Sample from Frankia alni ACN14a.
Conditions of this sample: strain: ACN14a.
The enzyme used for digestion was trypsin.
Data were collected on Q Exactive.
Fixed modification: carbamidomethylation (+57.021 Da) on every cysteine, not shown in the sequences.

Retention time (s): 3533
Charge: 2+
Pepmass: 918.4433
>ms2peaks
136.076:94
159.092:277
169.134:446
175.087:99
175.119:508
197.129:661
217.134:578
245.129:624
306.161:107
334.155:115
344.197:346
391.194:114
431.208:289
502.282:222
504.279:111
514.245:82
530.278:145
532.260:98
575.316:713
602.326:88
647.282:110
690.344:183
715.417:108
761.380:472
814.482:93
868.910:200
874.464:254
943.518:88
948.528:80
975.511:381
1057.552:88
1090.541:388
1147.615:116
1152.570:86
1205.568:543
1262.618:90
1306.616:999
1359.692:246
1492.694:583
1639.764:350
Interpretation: VPFWTDDTIADALTDR - 99%
Modifications: none; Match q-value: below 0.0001; From protein: DUF1704 domain-containing protein (FRAAL5442, Q0REN3); Protein's organism: Frankia alni
Peak annotations: 175.119 (y1) | 391.194 (y3) | 504.279 (y4) | 575.316 (y5) | 690.344 (y6) | 761.380 (y7) | 874.464 (y8) | 975.511 (y9) | 1090.541 (y10) | 1205.568 (y11) | 1306.616 (y12) | 1492.694 (y13) | 1639.764 (y14) | 868.910 (y15++) | 197.129 (b2) | 344.197 (b3) | 530.278 (b4) | 169.134 (a2) | 502.282 (a4) | 217.134 (int(PF-CO)) | 245.129 (int(PF)) | 306.161 (int(FW-CO)) | 334.155 (int(FW)) | 431.208 (int(PFW)) | 532.260 (int(PFWT)) | 647.282 (int(PFWTD)) | 159.092 (imm W)